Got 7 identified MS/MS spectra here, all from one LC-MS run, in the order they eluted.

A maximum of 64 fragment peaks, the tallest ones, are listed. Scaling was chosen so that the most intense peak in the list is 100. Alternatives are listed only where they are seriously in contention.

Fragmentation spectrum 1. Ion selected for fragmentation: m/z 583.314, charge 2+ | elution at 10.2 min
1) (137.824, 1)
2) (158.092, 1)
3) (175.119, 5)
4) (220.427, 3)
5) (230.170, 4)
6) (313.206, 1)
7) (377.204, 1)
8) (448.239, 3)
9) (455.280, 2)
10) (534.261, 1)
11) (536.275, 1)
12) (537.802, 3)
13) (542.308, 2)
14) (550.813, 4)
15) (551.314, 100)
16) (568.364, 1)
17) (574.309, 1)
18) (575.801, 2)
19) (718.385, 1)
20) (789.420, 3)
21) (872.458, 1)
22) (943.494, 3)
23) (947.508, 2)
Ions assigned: {"y1 +R": 175.12, "y6": 534.26, "y8 +AI": 718.39, "y9 +A": 789.42, "b1 +[TMT6plex]-M[Oxidation]": 377.20, "b2 +A": 448.24, "y1-17": 158.09, "b3-64": 455.28, "b4-64": 568.36, "prec-64^2": 551.31, "prec-18^2": 574.31, "intact tag": 230.17}
Top hit: [TMT6plex]-M[Oxidation]AAISGSGAR [85%]

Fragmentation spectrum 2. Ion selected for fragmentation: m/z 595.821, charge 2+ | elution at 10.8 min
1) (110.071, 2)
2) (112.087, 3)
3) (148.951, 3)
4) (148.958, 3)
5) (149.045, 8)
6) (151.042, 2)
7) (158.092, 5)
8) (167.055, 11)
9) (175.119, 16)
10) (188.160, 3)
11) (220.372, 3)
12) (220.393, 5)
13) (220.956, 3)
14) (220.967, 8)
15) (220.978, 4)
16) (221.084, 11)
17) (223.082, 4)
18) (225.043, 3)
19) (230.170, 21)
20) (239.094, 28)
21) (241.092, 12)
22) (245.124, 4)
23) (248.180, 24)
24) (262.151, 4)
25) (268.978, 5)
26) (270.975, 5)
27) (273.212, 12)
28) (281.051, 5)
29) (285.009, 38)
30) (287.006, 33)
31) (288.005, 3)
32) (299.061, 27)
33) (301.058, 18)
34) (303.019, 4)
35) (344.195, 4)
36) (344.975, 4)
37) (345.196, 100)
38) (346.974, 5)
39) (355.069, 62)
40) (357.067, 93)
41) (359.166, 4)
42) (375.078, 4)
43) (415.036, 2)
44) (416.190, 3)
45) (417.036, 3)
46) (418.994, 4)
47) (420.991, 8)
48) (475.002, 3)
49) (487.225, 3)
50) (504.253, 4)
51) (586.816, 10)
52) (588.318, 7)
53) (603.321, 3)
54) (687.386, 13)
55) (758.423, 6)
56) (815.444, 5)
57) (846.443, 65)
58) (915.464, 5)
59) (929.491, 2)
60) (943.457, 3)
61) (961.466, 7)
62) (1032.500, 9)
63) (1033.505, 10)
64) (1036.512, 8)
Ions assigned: {"y1 +R": 175.12, "y2 +S": 262.15, "y5 +AGN": 504.25, "y6 +V": 603.32, "y9 +GSV": 846.44, "b1 +[TMT6plex]-N[Deamidated]": 345.20, "b4 +GSV": 588.32, "b5 +V": 687.39, "b6 +A": 758.42, "b7 +G": 815.44, "b8 +N": 929.49, "y1-17": 158.09, "y2-17": 245.12, "y3-17": 359.17, "y4-17": 416.19, "y5-17": 487.23, "prec-18^2": 586.82, "immonium R-17": 112.09, "intact tag": 230.17}
Top hit: [TMT6plex]-N[Deamidated]GSVVAGNSR [99%]

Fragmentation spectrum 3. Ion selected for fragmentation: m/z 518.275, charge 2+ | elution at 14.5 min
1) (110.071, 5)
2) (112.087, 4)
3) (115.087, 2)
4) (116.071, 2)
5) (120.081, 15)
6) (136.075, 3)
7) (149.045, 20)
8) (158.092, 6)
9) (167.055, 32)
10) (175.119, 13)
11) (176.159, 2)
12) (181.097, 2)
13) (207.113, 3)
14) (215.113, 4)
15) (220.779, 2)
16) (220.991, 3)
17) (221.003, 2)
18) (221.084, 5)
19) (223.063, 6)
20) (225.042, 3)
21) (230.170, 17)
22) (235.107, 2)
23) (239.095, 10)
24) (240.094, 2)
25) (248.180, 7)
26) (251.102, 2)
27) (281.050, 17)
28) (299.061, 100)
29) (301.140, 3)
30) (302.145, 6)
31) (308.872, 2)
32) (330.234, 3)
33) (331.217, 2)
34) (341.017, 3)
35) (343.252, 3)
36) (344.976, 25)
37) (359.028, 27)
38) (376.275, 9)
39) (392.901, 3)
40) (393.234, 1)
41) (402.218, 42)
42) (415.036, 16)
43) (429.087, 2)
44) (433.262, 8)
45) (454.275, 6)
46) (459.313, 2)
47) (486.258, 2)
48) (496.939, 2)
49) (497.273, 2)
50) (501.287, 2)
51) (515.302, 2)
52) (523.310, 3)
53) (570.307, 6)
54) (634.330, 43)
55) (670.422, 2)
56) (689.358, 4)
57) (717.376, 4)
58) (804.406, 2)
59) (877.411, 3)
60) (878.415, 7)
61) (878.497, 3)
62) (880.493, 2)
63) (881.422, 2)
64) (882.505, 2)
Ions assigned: {"y1 +R": 175.12, "y6": 634.33, "b2 +[TMT6plex]-GD": 402.22, "b4 +PA": 570.31, "b5 +F": 717.38, "b6 +S": 804.41, "y1-17": 158.09, "y2-17": 215.11, "y3-17": 302.15, "immonium R-17": 112.09, "immonium F": 120.08, "intact tag": 230.17}
Top hit: [TMT6plex]-GDPAFSGR [98%]

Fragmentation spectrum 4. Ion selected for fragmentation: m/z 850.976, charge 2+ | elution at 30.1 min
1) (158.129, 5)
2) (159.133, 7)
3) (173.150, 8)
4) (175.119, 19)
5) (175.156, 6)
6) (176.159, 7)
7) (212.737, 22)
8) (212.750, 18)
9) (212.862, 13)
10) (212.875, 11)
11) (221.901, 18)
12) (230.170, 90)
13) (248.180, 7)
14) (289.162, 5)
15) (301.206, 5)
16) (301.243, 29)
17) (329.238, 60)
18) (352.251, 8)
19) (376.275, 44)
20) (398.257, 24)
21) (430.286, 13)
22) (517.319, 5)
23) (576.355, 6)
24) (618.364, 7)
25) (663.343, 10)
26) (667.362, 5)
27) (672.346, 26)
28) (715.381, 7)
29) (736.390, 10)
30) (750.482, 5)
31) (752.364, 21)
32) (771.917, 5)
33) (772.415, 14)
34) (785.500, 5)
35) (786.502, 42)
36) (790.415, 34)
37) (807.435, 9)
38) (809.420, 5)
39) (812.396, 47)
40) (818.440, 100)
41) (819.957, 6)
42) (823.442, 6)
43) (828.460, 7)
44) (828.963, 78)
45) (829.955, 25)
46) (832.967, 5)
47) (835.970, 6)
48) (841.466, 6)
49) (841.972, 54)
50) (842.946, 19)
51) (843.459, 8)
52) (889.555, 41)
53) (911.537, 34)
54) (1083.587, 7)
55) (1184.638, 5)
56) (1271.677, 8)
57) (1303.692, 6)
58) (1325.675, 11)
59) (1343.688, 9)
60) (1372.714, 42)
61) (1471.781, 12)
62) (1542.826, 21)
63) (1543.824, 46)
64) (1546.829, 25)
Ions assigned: {"y1 +K[TMT6plex]": 376.28, "y3 +AE": 576.36, "y6 +TLV": 889.56, "y8 +GD[Cation:Na]": 1083.59, "y9 +T": 1184.64, "y11 +TS": 1372.71, "b1 +[TMT6plex]-V": 329.24, "b2 +T": 430.29, "b3 +S": 517.32, "b4 +T": 618.36, "b6 +GD[Cation:Na]": 812.40, "b11": 1325.68, "a1": 301.24, "prec-18^2": 841.97, "intact tag": 230.17}
Top hit: [TMT6plex]-VTSTGDTLVAEK[TMT6plex] + a sodium ion in place of a proton (+21.982 Da) (site open) [90%]

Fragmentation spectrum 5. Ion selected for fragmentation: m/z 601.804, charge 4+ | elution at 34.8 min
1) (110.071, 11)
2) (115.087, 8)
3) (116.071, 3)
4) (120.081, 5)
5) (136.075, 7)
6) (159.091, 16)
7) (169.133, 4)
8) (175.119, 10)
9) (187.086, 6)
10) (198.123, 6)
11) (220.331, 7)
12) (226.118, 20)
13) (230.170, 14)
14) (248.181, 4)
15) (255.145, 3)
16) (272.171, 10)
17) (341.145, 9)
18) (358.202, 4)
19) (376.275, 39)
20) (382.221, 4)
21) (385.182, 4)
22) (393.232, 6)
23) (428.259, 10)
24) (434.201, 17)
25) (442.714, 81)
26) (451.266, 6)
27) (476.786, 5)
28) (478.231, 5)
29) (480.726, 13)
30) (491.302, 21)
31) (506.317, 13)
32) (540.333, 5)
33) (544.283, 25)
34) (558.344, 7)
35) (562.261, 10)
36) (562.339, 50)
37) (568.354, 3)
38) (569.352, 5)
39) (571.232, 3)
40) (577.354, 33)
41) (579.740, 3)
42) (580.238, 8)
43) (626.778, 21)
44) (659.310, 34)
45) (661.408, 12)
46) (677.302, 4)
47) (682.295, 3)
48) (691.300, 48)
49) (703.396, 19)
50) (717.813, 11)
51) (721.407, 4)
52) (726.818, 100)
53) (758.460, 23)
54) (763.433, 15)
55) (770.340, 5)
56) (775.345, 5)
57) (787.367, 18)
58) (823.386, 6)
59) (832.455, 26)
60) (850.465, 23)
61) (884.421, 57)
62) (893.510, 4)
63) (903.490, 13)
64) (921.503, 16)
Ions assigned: {"y1 +K[TMT6plex]": 376.28, "y2 +D": 491.30, "y3 +A": 562.34, "y4 +V": 661.41, "y5 +P": 758.46, "y6^2 +P": 428.26, "y7^2 +P": 476.79, "b5": 823.39, "b6^2 +H": 480.73, "b7^2 +Y": 562.26, "b8^2 +E": 626.78, "b9^2 +E": 691.30, "b10^2 +A": 726.82, "b11^2 +P": 775.35, "b9-18^2": 682.30, "b10-18^2": 717.81, "immonium H": 110.07, "immonium F": 120.08, "immonium Y": 136.08, "intact tag": 230.17}
Top hit: [TMT6plex]-AMEFDHYEEAPPPVADK[TMT6plex] [99%]

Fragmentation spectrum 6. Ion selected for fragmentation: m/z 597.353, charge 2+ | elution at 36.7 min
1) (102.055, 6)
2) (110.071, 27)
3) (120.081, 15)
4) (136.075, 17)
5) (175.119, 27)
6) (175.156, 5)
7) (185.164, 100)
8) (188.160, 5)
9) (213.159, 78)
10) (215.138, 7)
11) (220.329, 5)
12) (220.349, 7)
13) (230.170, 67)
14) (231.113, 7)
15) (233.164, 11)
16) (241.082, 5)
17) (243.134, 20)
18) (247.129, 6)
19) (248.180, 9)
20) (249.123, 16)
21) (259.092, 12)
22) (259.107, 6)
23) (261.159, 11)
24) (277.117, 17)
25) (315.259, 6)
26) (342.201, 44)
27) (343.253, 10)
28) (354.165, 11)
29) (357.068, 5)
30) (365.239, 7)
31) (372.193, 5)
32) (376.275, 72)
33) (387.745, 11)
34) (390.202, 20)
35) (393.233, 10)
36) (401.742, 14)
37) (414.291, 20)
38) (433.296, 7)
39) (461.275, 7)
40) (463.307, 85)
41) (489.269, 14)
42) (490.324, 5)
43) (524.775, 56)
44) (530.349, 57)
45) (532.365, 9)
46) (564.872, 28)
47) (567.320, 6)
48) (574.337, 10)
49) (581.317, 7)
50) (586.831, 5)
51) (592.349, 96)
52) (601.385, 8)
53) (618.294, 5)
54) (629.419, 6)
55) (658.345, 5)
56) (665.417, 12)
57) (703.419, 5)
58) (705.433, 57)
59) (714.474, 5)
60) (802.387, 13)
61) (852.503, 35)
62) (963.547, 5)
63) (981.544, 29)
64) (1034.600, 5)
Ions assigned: {"y1 +K[TMT6plex]": 376.28, "y2 +S": 463.31, "y3 +E": 592.35, "y4 +L": 705.43, "y5 +F": 852.50, "y6 +E": 981.54, "b2 +VI": 213.16, "b3 +E": 342.20, "b4 +F": 489.27, "y3-18": 574.34, "a2": 185.16, "a4": 461.28, "internal-IE-28": 215.14, "internal-FL-28": 233.16, "internal-IE": 243.13, "internal-EF-28": 249.12, "internal-EF-18": 259.11, "internal-FL": 261.16, "internal-EF": 277.12, "internal-IEF-18": 372.19, "internal-IEF": 390.20, "immonium E": 102.06, "immonium F": 120.08, "intact tag": 230.17}
Top hit: VIEFLESK[TMT6plex] [99%]

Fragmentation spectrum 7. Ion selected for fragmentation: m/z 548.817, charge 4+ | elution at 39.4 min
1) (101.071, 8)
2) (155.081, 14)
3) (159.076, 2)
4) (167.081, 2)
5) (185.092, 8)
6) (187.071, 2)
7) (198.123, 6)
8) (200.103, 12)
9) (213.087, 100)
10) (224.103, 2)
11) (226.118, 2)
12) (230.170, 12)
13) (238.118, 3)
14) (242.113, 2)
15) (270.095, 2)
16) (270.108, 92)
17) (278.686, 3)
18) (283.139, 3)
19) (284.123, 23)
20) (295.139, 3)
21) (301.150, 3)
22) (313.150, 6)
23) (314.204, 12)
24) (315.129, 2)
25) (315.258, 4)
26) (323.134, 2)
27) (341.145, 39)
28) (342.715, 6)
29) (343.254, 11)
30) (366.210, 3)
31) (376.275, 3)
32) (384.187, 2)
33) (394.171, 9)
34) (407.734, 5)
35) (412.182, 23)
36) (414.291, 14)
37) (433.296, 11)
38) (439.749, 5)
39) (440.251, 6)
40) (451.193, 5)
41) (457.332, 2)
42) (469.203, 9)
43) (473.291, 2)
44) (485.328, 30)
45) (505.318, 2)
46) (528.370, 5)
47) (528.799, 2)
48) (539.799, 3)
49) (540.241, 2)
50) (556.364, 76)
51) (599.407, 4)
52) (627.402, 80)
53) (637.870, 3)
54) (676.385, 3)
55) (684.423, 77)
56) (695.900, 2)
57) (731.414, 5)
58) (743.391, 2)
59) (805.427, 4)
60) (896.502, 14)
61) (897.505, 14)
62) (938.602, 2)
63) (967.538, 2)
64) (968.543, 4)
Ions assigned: {"y1 +K[TMT6plex]": 376.28, "y2 +E": 505.32, "y4 +PE": 731.41, "y4^2": 366.21, "y7^2 +DK[TMT6plex]A": 637.87, "b1 +[TMT6plex]-I": 343.25, "b2 +A": 414.29, "b4 +FD": 676.39, "b5 +E": 805.43, "b8^2 +IDK[TMT6plex]": 695.90, "a1": 315.26, "intact tag": 230.17}
Top hit: [TMT6plex]-IAFDEIDK[TMT6plex]APEEK[TMT6plex] [90%]

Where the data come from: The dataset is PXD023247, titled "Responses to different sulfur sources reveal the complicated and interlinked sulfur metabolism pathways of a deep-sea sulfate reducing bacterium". The origin of the sample is Oceanidesulfovibrio marinus. A sulfate-reducing bacterium isolated from deep-sea cold seep sediment was grown in sulfate-reducing medium with different added sulfur sources (sulfate, thiosulfate, sulfite, sulfide) or incubated in situ at a cold seep versus the laboratory, and its proteome was compared by TMT-labelled quantitative proteomics. The runs are high-pH reverse-phase fractions of a pooled TMT-labelled peptide mixture. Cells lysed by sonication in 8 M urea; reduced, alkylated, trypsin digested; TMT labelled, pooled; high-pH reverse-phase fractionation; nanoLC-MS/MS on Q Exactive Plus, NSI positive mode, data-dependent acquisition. Sample conditions: run type: fraction series; strain: CS1; material: cells. The enzyme used for digestion was trypsin. Setup: Q Exactive Plus, HCD.